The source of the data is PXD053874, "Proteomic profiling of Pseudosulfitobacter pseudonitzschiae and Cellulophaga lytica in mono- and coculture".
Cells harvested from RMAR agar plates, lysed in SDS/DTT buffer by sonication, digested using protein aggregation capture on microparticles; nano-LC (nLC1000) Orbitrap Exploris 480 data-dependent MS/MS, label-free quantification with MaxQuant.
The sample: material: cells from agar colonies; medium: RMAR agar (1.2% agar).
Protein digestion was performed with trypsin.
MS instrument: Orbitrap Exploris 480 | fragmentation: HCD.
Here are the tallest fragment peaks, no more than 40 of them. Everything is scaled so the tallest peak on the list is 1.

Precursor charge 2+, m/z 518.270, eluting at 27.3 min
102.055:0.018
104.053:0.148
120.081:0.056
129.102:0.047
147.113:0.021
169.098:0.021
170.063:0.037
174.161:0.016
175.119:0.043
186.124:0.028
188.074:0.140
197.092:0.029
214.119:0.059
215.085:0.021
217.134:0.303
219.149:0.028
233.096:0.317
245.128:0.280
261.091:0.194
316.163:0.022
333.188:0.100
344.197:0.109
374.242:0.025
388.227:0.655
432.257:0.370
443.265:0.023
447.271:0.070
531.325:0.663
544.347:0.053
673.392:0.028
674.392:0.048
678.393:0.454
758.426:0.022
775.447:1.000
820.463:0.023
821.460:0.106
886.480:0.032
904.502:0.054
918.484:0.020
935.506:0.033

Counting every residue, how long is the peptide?
Length: 9 residues.

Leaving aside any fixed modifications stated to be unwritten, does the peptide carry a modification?
None to report.

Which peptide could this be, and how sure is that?
MEPFVVSAR - secure, 99%

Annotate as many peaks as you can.
mz,ion
102.055,imm. E
104.053,imm. M
120.081,imm. F
175.119,y1
217.134,int. PF-CO
233.096,a2
245.128,int. PF
261.091,b2
316.163,y3-NH3
333.188,y3
344.197,int. PFV
388.227,y7 2+
432.257,y4
443.265,int. PFVV
531.325,y5
678.393,y6
758.426,y7-NH3
775.447,y7
886.480,y8-H2O

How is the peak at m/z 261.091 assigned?
m/z 261.091 is due to b2, that is, the first 2 residues (ME), charge 1+.

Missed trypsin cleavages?
Missed cleavages: none.

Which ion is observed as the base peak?
The ion at m/z 775.447 is y7, corresponding to the last 7 residues (PFVVSAR), charge 1+.